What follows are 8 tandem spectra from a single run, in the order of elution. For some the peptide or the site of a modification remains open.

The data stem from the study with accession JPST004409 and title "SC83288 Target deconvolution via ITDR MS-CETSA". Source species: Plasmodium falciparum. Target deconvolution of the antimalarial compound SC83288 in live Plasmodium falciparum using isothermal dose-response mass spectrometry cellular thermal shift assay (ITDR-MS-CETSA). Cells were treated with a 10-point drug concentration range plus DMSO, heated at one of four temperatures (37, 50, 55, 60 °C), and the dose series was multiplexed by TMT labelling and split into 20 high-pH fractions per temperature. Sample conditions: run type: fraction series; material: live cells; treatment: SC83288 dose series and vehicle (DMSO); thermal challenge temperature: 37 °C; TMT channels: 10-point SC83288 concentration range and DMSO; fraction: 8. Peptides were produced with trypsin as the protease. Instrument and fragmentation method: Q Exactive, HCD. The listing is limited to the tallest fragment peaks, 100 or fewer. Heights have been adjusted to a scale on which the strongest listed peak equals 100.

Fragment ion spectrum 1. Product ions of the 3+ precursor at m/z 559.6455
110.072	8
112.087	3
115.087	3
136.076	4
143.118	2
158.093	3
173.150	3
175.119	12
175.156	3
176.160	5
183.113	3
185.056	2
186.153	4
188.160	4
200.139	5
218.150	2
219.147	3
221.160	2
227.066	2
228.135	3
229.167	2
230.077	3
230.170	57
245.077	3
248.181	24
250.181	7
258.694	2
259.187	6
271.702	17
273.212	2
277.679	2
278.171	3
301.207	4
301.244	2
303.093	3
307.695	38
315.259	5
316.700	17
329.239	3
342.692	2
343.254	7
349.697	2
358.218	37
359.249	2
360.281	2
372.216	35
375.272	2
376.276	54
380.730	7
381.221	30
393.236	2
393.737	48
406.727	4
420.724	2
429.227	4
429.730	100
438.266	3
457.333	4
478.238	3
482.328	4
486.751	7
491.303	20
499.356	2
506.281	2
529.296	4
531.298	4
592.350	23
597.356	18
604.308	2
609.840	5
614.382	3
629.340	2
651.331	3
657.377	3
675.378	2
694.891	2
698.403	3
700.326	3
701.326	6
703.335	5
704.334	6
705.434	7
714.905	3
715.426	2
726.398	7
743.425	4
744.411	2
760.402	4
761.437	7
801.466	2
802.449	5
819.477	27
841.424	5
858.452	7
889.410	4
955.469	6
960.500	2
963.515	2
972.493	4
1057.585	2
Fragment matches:
- y1, 376.276
- y2, 491.303
- y3, 592.350
- y4, 705.434
- y5, 819.477
- b1, 343.254
- b2, 499.356
- b2++, 250.181
- b3, 614.382
- b3++, 307.695
- b4, 743.425
- b4++, 372.216
- b5, 858.452
- b5++, 429.730
- b6, 972.493
- b6++, 486.751
- b9++, 651.331
- y1-NH3, 359.249
- y5-H2O, 801.466
- y5-NH3, 802.449
- b2-NH3, 482.328
- b3-NH3, 597.356
- b4-NH3, 726.398
- b5-NH3, 841.424
- b5-H2O++, 420.724
- b6-NH3, 955.469
- b6-NH3++, 478.238
- a1, 315.259
- a4, 715.426
- internal NL-CO, 200.139
- internal DE-H2O, 227.066
- internal NL, 228.135
- internal N[+0.9840]N, 230.077
- internal DE, 245.077
- imm. R-NH3, 112.087
- tag ion, 230.170
Sequence: [+229.1629]-IRDEN[+0.9840]NLTDK[+229.1629]
Probability: 99%
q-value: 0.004

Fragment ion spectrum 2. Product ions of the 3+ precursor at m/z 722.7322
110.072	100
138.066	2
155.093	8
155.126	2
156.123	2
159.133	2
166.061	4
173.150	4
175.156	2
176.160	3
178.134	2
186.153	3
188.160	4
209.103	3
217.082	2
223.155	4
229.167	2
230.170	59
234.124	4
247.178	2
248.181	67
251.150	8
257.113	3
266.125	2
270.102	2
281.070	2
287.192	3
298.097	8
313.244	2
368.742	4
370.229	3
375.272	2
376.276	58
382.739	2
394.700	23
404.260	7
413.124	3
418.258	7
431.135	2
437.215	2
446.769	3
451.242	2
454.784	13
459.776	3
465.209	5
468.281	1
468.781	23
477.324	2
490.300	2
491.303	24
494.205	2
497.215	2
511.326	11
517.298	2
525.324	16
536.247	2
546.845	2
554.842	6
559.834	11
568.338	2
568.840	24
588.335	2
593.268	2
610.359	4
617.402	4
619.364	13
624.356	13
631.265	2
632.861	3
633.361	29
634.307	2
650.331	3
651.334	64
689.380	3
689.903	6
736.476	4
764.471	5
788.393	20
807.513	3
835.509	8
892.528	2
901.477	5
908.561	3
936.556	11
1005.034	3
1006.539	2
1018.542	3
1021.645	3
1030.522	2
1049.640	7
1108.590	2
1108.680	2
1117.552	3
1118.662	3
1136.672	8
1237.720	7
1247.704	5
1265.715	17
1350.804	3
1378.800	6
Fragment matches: none made
Sequence: unidentified

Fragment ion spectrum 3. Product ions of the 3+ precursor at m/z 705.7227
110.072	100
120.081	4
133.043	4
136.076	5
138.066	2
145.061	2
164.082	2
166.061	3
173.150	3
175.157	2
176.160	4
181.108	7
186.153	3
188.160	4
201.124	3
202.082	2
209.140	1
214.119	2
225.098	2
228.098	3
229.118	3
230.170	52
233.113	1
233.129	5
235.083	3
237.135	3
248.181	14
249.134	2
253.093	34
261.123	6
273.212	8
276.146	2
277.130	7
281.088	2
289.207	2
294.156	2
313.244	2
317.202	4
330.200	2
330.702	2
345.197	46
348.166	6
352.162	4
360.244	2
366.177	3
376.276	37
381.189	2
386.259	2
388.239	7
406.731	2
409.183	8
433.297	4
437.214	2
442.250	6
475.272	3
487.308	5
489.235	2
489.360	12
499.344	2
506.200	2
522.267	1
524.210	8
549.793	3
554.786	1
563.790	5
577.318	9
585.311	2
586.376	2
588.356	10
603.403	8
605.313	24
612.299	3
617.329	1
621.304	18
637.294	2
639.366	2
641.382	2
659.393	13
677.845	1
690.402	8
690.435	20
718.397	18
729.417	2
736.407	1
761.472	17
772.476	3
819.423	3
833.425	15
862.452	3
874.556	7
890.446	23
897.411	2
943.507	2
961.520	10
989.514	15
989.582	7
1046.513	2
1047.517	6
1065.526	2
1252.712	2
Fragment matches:
- y1, 376.276
- y2, 489.360
- y3, 603.403
- y4, 690.435
- y5, 761.472
- y6, 874.556
- y7, 989.582
- b1, 345.197
- b2, 442.250
- b3, 605.313
- b4, 718.397
- b5, 833.425
- b6, 890.446
- b7, 989.514
- b8++, 563.790
- b9++, 621.304
- b10++, 677.845
- y3-NH3, 586.376
- b8-H2O++, 554.786
- b9-H2O++, 612.299
- a1, 317.202
- a3, 577.318
- a4, 690.402
- a6, 862.452
- a7, 961.520
- internal IN[+0.9840]-CO, 201.124
- internal SN, 202.082
- internal VH-CO, 209.140
- internal HD-CO, 225.098
- internal IN[+0.9840], 229.118
- internal PY-CO, 233.129
- internal VH, 237.135
- internal HD, 253.093
- internal PY, 261.123
- internal GVH, 294.156
- internal VHD, 352.162
- internal HDL, 366.177
- internal N[+0.9840]GVH, 409.183
- internal HDLA, 437.214
- internal PYIN[+0.9840], 489.235
- imm. H, 110.072
- imm. Y, 136.076
- tag ion, 230.170
Sequence: [+229.1629]-DPYIN[+0.9840]GVHDLASNIK[+229.1629]
Probability: 99%
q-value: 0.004

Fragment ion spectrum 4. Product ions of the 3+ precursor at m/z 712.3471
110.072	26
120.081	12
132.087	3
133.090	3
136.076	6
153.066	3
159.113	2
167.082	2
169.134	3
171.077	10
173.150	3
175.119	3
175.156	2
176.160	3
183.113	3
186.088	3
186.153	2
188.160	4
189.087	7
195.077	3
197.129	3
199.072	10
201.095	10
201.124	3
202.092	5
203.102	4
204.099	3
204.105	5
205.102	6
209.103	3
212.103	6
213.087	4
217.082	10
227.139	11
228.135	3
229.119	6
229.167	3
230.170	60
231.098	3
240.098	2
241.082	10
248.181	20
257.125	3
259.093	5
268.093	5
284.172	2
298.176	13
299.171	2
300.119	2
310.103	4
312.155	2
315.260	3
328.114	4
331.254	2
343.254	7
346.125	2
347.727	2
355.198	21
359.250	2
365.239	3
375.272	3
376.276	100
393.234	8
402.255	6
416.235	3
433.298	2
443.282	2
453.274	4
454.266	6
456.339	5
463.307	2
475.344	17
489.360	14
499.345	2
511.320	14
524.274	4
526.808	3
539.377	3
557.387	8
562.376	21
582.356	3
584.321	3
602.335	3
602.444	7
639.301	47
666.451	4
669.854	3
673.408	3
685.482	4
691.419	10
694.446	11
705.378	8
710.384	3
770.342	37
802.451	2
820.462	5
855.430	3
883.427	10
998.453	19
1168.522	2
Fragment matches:
- y1, 376.276
- y2, 475.344
- y3, 562.376
- y4, 691.419
- y5, 820.462
- b1, 393.234
- b2, 524.274
- b3, 639.301
- b4, 770.342
- b5, 883.427
- b6, 998.453
- y1-NH3, 359.250
- y4-H2O, 673.408
- y5-H2O, 802.451
- b8-H2O, 1168.522
- a1, 365.239
- a5, 855.430
- internal SEE-H2O, 328.114
- internal SEE, 346.125
- imm. Y, 136.076
- tag ion, 230.170
Sequence: [+229.1629]-YMDMLDTSEEESVK[+229.1629]
Probability: 99%
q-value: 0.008

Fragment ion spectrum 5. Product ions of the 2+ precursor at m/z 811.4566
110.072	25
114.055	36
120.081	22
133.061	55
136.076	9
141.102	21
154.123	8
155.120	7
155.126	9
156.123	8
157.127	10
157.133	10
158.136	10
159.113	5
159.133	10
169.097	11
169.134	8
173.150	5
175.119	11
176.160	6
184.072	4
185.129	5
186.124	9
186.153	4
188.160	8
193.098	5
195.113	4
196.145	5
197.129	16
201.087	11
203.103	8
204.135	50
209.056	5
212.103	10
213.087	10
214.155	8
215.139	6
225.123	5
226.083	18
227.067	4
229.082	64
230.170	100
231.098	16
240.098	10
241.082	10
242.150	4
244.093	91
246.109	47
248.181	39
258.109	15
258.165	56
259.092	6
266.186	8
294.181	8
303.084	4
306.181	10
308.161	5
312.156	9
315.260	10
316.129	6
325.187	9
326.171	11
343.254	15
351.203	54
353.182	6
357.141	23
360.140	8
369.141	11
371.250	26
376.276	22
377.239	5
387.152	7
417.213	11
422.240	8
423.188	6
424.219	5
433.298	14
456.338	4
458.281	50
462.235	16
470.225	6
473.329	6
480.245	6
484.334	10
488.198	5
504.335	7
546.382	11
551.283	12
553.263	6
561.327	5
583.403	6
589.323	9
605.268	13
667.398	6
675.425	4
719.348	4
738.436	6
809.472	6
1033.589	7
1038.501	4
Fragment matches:
- y1, 376.276
- y2, 433.298
- y3, 546.382
- y4, 675.425
- y7, 1033.589
- b1, 343.254
- b2, 458.281
- b3, 589.323
- a1, 315.260
- a3, 561.327
- imm. F, 120.081
- tag ion, 230.170
Sequence: [+229.1629]-LN[+0.9840]MPNFELGK[+229.1629]
Probability: 50%

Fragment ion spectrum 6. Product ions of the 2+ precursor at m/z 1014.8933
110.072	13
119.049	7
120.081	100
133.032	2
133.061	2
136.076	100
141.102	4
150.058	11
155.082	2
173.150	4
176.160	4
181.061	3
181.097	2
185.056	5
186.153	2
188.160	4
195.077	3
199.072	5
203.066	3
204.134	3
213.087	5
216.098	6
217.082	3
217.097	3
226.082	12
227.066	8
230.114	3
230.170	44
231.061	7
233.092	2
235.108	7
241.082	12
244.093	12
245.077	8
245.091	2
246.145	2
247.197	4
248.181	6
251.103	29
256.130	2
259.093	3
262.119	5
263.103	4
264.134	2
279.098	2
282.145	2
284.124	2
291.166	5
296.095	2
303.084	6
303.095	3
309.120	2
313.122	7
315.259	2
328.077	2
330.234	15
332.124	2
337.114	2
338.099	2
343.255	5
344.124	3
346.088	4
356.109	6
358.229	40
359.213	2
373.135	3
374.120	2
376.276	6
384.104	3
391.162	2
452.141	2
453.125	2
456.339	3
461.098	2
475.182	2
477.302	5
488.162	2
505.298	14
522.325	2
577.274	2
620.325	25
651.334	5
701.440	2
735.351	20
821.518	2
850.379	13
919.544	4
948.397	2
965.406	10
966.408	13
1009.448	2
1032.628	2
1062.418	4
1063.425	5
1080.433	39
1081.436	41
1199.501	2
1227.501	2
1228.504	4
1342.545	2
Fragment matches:
- y1, 150.058
- y2, 313.122
- b1, 358.229
- b2, 505.298
- b3, 620.325
- b4, 735.351
- b5, 850.379
- b6, 965.406
- b7, 1080.433
- b8, 1227.501
- b7-H2O, 1062.418
- a1, 330.234
- a2, 477.302
- a8, 1199.501
- internal DD-CO, 203.066
- internal NE-CO, 216.098
- internal ED-CO, 217.082
- internal NE-H2O, 226.082
- internal ED-H2O, 227.066
- internal DD, 231.061
- internal FD-CO, 235.108
- internal EE-H2O, 241.082
- internal NE, 244.093
- internal ED, 245.077
- internal DY-CO, 251.103
- internal EE, 259.093
- internal FN, 262.119
- internal FD, 263.103
- internal DY, 279.098
- internal DDD, 346.088
- internal EED-H2O, 356.109
- internal NEE, 373.135
- internal EED, 374.120
- internal FNE, 391.162
- internal NEED, 488.162
- imm. F, 120.081
- imm. Y, 136.076
- tag ion, 230.170
- b6 iso1, 966.408
- b7-H2O iso1, 1063.425
- b7 iso1, 1081.436
- b8 iso1, 1228.504
Sequence: [+229.1629]-QFDDDDDFNEEDYM isolated at M+2
Probability: 98%

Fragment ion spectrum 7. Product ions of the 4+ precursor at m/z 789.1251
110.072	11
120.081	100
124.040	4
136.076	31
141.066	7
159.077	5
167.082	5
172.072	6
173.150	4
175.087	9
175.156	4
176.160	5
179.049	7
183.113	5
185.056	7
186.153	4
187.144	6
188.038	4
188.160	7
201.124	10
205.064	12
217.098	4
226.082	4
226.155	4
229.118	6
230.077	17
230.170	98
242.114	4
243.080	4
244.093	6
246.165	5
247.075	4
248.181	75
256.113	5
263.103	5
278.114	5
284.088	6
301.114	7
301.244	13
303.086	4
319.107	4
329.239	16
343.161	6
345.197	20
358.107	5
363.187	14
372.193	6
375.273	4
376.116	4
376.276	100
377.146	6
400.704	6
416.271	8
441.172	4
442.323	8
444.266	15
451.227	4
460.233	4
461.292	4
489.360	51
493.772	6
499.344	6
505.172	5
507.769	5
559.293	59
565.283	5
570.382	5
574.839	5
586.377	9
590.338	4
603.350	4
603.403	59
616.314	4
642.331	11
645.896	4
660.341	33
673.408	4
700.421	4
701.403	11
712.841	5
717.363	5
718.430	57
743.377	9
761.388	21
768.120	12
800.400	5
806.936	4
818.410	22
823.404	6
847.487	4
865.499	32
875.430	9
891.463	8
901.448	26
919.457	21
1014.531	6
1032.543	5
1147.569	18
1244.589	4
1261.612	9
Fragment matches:
- y1, 376.276
- y2, 489.360
- y3, 603.403
- y4, 718.430
- y5, 865.499
- b1, 345.197
- b2, 444.266
- b3, 559.293
- b4, 660.341
- b5, 761.388
- b6, 818.410
- b7, 919.457
- b8, 1032.543
- b9, 1147.569
- b10, 1261.612
- y3-NH3, 586.377
- y4-H2O, 700.421
- y4-NH3, 701.403
- b4-H2O, 642.331
- b5-H2O, 743.377
- b6-H2O, 800.400
- b7-H2O, 901.448
- b8-H2O, 1014.531
- b10-NH3, 1244.589
- a2, 416.271
- a7, 891.463
- internal TG-H2O, 141.066
- internal TG, 159.077
- internal GN, 172.072
- internal LD-CO, 201.124
- internal GM[+15.9949], 205.064
- internal NE-H2O, 226.082
- internal LD, 229.118
- internal DN, 230.077
- internal NE, 244.093
- internal MD, 247.075
- internal FN[+0.9840], 263.103
- internal NY, 278.114
- internal GNE, 301.114
- internal M[+15.9949]GN, 319.107
- internal LDN, 343.161
- internal EMD-H2O, 358.107
- internal EMD, 376.116
- internal FN[+0.9840]N, 377.146
- imm. F, 120.081
- imm. Y, 136.076
- tag ion, 230.170
Sequence: [+229.1629]-DVDTTGTLDNYGM[+15.9949]GNEMDIFN[+0.9840]NLK[+229.1629] isolated at M+1
Probability: 65%
Alternatives: [+229.1629]-DVDTTGTLDNYGMGN[+0.9840]EM[+15.9949]DIFN[+0.9840]NLK[+229.1629] (confidence 10%); [+229.1629]-DVDTTGTLDNYGM[+15.9949]GN[+0.9840]EMDIFN[+0.9840]NLK[+229.1629] (confidence 10%)

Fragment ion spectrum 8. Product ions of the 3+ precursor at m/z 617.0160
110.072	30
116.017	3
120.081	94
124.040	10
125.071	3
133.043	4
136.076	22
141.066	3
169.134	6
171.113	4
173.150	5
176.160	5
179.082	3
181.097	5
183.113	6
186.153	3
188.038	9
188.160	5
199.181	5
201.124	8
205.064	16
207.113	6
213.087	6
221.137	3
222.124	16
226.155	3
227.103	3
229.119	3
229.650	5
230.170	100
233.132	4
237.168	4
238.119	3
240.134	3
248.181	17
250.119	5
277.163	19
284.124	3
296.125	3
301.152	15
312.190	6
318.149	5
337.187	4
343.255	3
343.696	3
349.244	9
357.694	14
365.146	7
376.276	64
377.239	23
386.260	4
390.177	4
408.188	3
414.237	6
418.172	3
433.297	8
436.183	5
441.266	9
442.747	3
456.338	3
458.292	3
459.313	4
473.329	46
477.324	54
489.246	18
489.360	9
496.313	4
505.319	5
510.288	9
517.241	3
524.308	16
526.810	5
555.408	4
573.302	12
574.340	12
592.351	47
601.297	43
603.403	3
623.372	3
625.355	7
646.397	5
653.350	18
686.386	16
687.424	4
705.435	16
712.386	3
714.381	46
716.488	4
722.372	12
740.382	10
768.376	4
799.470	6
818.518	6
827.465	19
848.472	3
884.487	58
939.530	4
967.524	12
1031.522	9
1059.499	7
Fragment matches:
- y1, 376.276
- y2, 477.324
- y3, 592.351
- y4, 705.435
- y5, 818.518
- b2, 441.266
- b3, 601.297
- b4, 714.381
- b5, 827.465
- b6, 884.487
- b7, 1031.522
- y2-H2O, 459.313
- y3-H2O, 574.340
- y4-H2O, 687.424
- b7-CH4SO, 967.524
- a3, 573.302
- a4, 686.386
- a5, 799.470
- internal LGM[+15.9949], 318.149
- imm. C(cam), 133.043
- tag ion, 230.170
Sequence: [+229.1629]-PNC[+57.0215]LLGM[+15.9949]LLDTK[+229.1629]
Probability: 99%
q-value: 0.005